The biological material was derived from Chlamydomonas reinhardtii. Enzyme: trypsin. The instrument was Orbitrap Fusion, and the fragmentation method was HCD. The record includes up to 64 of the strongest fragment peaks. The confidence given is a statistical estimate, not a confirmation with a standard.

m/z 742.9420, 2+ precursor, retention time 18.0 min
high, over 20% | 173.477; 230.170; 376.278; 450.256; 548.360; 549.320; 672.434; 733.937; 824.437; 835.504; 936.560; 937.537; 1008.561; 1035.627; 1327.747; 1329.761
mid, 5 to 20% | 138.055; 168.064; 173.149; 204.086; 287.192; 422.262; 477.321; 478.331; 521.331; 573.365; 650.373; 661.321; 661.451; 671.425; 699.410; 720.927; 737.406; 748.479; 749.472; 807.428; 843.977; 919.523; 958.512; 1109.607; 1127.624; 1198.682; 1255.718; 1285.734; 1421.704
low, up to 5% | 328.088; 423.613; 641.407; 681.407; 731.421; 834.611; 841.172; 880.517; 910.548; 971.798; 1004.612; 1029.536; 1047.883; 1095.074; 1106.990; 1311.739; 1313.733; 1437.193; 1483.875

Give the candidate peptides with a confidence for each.
[+229.1629]-GYVTSSIATK[+229.1629]
Confidence: 99%

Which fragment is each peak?
mz,ion
376.278,y1
477.321,y2
548.360,y3
661.451,y4
748.479,y5
835.504,y6
936.560,y7
1035.627,y8
1198.682,y9
287.192,b1
450.256,b2
549.320,b3
650.373,b4
737.406,b5
824.437,b6
1008.561,b8
1109.607,b9
919.523,b7-H2O
422.262,a2
521.331,a3
733.937,p-H2O++
230.170,cleaved tag